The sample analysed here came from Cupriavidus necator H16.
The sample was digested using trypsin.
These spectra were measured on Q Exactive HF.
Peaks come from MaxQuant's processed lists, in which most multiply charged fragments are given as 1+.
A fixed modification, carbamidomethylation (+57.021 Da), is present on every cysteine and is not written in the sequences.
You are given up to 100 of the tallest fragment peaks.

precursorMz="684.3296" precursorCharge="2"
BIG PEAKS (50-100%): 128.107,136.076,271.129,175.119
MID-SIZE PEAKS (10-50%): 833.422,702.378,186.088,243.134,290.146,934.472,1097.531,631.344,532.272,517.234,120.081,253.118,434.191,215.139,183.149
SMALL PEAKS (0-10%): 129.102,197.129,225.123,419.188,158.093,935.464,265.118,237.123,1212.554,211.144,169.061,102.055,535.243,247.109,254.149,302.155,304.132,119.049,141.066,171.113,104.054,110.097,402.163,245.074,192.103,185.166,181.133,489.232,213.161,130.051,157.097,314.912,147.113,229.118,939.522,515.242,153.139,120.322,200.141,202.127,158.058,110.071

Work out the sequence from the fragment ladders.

Precursor record: m/z 684.3296 | charge 2+ | neutral mass 1366.645 Da.

Starting from water plus a proton (19.018), the y series reads from the C-terminus:
y1 175.119: +156.101 = R
y2 290.146: +115.027 = D
y3 419.188: +129.042 = E
y4 532.272: +113.084 = L/I
y5 631.344: +99.072 = V
y6 702.378: +71.034 = A
y7 833.422: +131.044 = M
y8 934.472: +101.050 = T
y9 1097.531: +163.059 = Y
y10 1212.554: +115.023 = D
End of the y ladder to MH+: 155.10 = L/I with the terminal +42.01

From a start of one proton (1.007), the b ions read from the N-terminal end:
b? 271.129: +270.122 = residues not identified by this step
b? 434.191: +163.062 = Y
b? 535.243: +101.052 = T

This spectrum was matched to [Acetyl]-LDYTMAVIEDR, which has a computed mass of 1366.644 Da. These steps cannot tell L from I.

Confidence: highly likely, 85%
Annotation: 128.107 a1, 136.076 imm Y, 271.129 b2, 175.119 y1, 833.422 y7, 702.378 y6, 243.134 a2, 290.146 y2, 934.472 y8, 1097.531 y9, 631.344 y5, 532.272 y4, 517.234 b4-H2O, 253.118 b2-H2O, 434.191 b3, 419.188 y3, 158.093 y1-NH3, 265.118 YT internal, 237.123 YT-CO internal, 1212.554 y10, 102.055 imm E, 535.243 b4, 247.109 YT-H2O internal, 302.155 MAV internal, 304.132 TMA internal, 171.113 AV internal, 104.054 imm M, 402.163 y3-NH3, 185.166 VI-CO internal, 213.161 VI internal, 515.242 y4-NH3